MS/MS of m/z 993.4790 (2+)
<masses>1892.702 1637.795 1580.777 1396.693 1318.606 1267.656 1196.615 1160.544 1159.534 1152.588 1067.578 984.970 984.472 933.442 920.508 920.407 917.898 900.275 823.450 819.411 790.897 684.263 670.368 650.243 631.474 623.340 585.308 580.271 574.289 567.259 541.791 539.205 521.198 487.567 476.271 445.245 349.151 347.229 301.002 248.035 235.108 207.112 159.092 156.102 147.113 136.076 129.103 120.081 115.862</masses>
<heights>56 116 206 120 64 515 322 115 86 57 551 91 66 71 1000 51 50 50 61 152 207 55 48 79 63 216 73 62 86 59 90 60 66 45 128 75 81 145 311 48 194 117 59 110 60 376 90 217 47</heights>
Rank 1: YANGPSEAEFPK(+72.02)FESLK
Assignment confidence: probable
PTMs: lactylation on K12 | Elemental formula: C91H132N20O30 | Intensity explained: 73% | Measured neutral mass: 1984.943 Da | Order taken from the database: Y1-A2, P5-S6, S15-L16
Marked peaks: 147.113 (y1 +K) | 347.229 (y3 +SL) | 476.271 (y4 +E) | 623.340 (y5 +F) | 823.450 (y6 +K(+72.02)) | 920.508 (y7 +P) | 1067.578 (y8 +F) | 1196.615 (y9 +E) | 1267.656 (y10 +A) | 1396.693 (y11 +E) | 1580.777 (y13 +PS) | 790.897 (y13²⁺) | 1637.795 (y14 +G) | 819.411 (y14²⁺) | 235.108 (b2 +YA) | 349.151 (b3 +N) | 129.103 (y1-H2O) | 207.112 (a2) | 984.472 (parent-H2O²⁺) | 984.970 (parent-NH3²⁺) | 445.245 (FPK(+72.02) internal) | 574.289 (EFPK(+72.02) internal) | 120.081 (imm(F)) | 136.076 (imm(Y))

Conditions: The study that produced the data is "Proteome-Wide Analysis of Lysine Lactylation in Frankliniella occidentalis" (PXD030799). The sample was taken from Frankliniella sp. BIOUG14947-G11. Experimental condition: material: whole insect; extract: anti-lactyllysine immunoaffinity enrichment. Cleaved with trypsin. MS2 spectra: HCD, acquired on Q Exactive HF.